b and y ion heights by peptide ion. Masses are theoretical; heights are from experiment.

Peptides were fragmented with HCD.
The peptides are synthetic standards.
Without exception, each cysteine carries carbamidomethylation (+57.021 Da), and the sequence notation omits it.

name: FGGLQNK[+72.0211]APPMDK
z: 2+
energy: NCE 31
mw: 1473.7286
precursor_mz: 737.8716
147.113 | 0.13 y1
205.097 | 0.06 b2
262.119 | 0.22 b3
262.140 | 0.10 y2
375.203 | 0.04 b4
393.180 | 0.05 y3
409.214 | 0.02 b7++
490.233 | 0.20 y4
503.261 | 0.05 b5
550.774 | 0.01 y9++
587.286 | 1.00 y5
607.305 | 0.01 b11++
617.304 | 0.04 b6
635.827 | 0.01 y11++
658.323 | 0.21 y6
664.337 | 0.01 y12++
817.420 | 0.03 b7
858.439 | 0.08 y7
888.457 | 0.06 b8
972.482 | 0.13 y8
985.510 | 0.01 b9
1100.541 | 0.07 y9
1213.603 | 0.01 b11
1213.625 | 0.01 y10
1270.646 | 0.01 y11
1327.667 | 0.03 y12

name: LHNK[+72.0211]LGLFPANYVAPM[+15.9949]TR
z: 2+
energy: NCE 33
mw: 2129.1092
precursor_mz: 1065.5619
175.119 | 0.20 y1
251.150 | 1.00 b2
365.193 | 0.46 b3
520.255 | 0.17 y4
565.309 | 0.61 b4
591.292 | 0.07 y5
678.393 | 0.19 b5
735.415 | 0.25 b6
848.499 | 0.17 b7
995.567 | 0.14 b8
1135.556 | 0.35 y10
1282.625 | 0.16 y11
1395.709 | 0.08 y12
1452.730 | 0.27 y13
1565.814 | 0.13 y14

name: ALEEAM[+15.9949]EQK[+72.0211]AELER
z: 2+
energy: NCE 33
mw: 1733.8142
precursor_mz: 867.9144
175.119 | 1.00 y1
185.128 | 0.36 b2
304.162 | 0.28 y2
314.171 | 0.18 b3
417.246 | 0.22 y3
443.214 | 0.11 b4
546.288 | 0.22 y4
617.325 | 0.44 y5
817.441 | 0.44 y6
945.500 | 0.26 y7
1074.543 | 0.38 y8
1221.578 | 0.23 y9
1292.615 | 0.18 y10
1421.658 | 0.14 y11

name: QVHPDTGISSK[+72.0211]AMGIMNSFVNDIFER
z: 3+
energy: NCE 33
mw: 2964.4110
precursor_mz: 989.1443
175.119 | 0.27 y1
304.162 | 0.10 y2
365.193 | 0.23 b3
451.230 | 0.35 y3
468.233 | 0.03 b9++
564.314 | 0.44 y4
577.273 | 0.05 b5
611.807 | 0.09 b11++
647.325 | 0.20 b12++
678.321 | 0.04 b6
679.341 | 0.17 y5
712.846 | 0.03 b13++
735.342 | 0.10 b7
741.356 | 0.10 b14++
793.384 | 0.57 y6
848.426 | 0.26 b8
872.413 | 0.04 y15++
892.452 | 0.56 y7
920.440 | 0.02 b17++
935.458 | 0.13 b9
1022.490 | 0.39 b10
1039.521 | 0.78 y8
1126.553 | 0.59 y9
1222.606 | 0.14 b11
1240.596 | 0.77 y10
1293.643 | 0.21 b12
1371.636 | 1.00 y11
1424.684 | 0.08 b13
1481.705 | 0.11 b14
1484.720 | 0.14 y12
1541.742 | 0.36 y13
1594.789 | 0.06 b15
1672.782 | 0.09 y14
1743.819 | 0.07 y15